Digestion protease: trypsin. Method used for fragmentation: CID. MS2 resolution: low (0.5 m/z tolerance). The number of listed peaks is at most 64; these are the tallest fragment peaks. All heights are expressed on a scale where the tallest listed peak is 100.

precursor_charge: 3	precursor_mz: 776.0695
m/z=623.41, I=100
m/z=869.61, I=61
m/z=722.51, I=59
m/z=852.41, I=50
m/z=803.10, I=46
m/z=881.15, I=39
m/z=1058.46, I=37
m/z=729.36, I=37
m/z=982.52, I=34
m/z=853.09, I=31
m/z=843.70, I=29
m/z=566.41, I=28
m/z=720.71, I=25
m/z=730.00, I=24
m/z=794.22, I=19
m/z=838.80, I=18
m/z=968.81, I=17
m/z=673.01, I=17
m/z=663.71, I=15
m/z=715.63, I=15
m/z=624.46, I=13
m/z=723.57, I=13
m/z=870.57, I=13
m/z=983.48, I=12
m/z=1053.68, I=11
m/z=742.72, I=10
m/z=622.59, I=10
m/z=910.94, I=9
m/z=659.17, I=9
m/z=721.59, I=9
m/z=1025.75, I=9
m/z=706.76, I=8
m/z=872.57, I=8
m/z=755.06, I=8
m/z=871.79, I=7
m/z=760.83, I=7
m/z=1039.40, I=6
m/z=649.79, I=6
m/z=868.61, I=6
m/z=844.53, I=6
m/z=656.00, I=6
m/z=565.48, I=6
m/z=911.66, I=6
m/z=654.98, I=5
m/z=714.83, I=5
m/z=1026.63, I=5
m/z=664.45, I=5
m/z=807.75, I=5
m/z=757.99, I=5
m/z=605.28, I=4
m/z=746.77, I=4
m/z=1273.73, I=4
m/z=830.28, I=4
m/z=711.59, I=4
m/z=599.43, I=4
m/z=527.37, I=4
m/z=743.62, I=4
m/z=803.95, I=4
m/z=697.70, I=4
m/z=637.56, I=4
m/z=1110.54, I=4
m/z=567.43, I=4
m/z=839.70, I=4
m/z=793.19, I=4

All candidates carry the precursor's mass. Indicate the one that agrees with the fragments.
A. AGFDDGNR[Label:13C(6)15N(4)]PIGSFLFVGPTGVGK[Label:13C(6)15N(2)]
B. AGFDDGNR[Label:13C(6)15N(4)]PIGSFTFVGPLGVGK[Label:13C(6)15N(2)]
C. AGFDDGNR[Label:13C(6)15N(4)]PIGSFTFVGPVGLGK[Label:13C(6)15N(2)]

A, i.e. AGFDDGNR[Label:13C(6)15N(4)]PIGSFLFVGPTGVGK[Label:13C(6)15N(2)].

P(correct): 99%
Fragment ions: 623.41 = y7, 869.61 = y9, 722.51 = y8, 852.41 = b16^2, 803.10 = b15^2, 881.15 = b17^2, 1058.46 = b21^2, 729.36 = b14^2, 982.52 = y10, 843.70 = b16-H2O^2, 566.41 = y6, 968.81 = y19^2, 673.01 = b13^2, 624.46 = y7+i, 723.57 = y8+i, 870.57 = y9+i, 983.48 = y10+i, 1053.68 = b10, 742.72 = y15^2, 910.94 = y18^2, 565.48 = y11^2, 1273.73 = y13, 599.43 = b12^2, 527.37 = b10^2, 637.56 = y13^2, 1110.54 = b11, 567.43 = y6+i